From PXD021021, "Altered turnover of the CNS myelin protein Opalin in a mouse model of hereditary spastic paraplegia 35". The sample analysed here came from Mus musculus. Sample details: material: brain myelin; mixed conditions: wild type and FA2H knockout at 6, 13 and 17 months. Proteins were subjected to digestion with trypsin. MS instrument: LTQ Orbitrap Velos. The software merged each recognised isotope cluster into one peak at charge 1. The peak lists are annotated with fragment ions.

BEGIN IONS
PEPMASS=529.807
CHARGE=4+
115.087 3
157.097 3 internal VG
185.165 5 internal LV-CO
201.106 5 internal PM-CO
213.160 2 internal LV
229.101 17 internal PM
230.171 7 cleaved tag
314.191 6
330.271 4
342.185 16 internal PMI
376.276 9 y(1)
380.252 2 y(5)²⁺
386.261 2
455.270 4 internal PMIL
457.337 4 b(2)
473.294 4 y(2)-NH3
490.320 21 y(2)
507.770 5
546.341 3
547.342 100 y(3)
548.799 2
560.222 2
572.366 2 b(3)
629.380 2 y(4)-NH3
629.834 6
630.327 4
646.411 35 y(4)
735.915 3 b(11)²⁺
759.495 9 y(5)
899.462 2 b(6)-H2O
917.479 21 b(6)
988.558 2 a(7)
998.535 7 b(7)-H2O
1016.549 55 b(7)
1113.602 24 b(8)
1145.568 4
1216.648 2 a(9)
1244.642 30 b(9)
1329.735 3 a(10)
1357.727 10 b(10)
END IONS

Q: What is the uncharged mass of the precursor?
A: 2115.199 Da, which is the difference m/z − 1.00728 multiplied by 4.

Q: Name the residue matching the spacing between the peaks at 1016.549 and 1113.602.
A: The difference is 97.053, which corresponds to proline (P), residue mass 97.053.

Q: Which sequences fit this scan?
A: VK(tmt)DTEDVPMILVGNK(tmt)
Confidence: 0.99

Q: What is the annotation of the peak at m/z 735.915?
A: That's b(11)²⁺ at m/z 735.915, in other words the first 11 residues (VKDTEDVPMIL), charge 2+.

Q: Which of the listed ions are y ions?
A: y1, y2, y3, y4 and y5.

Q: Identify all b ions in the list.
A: b2, b3, b6, b7, b8, b9, b10 and b11.